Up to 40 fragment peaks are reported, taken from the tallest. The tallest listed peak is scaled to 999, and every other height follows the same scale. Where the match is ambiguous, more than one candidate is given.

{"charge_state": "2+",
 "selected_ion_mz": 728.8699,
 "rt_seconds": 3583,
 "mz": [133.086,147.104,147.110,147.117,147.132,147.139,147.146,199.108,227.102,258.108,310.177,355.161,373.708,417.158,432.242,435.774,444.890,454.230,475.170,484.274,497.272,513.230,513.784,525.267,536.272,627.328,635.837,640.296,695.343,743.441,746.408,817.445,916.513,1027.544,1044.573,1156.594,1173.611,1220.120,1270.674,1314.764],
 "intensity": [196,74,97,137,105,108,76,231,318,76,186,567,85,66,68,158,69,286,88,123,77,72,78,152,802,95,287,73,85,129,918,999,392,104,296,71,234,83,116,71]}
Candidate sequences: {"GEPEQVAPLPEYK": "99%"}
PTMs: none; Molecular formula: C66H101N15O22; Calculated mass: 1455.7246 Da; Precursor error: +0.5 ppm; Matched intensity: 78%; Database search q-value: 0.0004; Observed mass: 1455.725 Da
Matched peaks:
m/z 147.110: y1 +K
m/z 310.177: y2 +Y
m/z 536.272: y4 +PE
m/z 746.408: y6 +PL
m/z 373.708: y6²⁺
m/z 817.445: y7 +A
m/z 916.513: y8 +V
m/z 1044.573: y9 +Q
m/z 1173.611: y10 +E
m/z 1270.674: y11 +P
m/z 635.837: y11²⁺
m/z 640.296: b6
m/z 1027.544: y9-NH3
m/z 513.784: y9-H2O²⁺
m/z 1156.594: y10-NH3
m/z 627.328: y11-NH3²⁺
m/z 199.108: int(EP-CO)
m/z 227.102: int(EP)
m/z 258.108: int(EQ)
m/z 355.161: int(PEQ)
m/z 454.230: int(PEQV)
m/z 525.267: int(PEQVA)

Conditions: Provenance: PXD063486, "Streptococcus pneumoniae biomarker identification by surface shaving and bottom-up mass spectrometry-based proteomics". The biological source of the sample is Streptococcus pneumoniae. Surface proteomics of 11 genetically diverse clinical Streptococcus pneumoniae strains, selected by pan-genome analysis, to find species-specific protein and peptide biomarkers for diagnostics and treatment targets. Each strain was surface-shaved with trypsin in three biological replicates and analysed by label-free LC-MS/MS. Sample details: strain: CCUG 17113; material: intact cells (surface-shaved peptides); medium: Columbia agar with 5% horse blood; time: 18 h (stationary phase); extract: trypsin surface shaving; method: Orbitrap Fusion Lumos, DDA. Digestion: trypsin.